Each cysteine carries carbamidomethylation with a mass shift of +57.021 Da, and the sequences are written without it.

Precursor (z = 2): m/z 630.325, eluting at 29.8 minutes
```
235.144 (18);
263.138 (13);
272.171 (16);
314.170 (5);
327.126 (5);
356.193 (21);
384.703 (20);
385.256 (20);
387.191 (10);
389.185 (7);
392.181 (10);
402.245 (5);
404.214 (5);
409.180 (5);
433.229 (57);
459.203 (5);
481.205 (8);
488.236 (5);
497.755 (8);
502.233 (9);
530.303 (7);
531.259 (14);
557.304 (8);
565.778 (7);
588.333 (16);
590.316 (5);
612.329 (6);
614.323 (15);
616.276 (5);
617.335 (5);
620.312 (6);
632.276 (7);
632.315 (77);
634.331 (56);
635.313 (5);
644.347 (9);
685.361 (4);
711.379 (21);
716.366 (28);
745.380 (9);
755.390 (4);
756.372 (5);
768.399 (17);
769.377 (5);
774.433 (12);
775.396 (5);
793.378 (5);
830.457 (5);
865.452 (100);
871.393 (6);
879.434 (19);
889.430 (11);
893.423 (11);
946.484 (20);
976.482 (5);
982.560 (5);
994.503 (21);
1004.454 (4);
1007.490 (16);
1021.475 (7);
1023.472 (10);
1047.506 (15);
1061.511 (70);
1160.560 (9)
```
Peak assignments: y6 at 588.33; y8 at 774.43; y10 at 946.48; y11 at 1061.51; y11(2+) at 531.26; y12 at 1160.56; b3 at 314.17
Peptide: VVDGN[Deamidated]SVGVEGVK (confidence 65%) or another sequence or form (confidence 35%)
Neutral mass: 1258.635 Da

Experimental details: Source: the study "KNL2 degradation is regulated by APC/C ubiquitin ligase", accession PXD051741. This sample is of Arabidopsis thaliana origin. Conditions of this sample: extract: IgG bead affinity purification, in-gel tryptic digest. Protease for the digest: trypsin. Mass spectrometer used: maXis.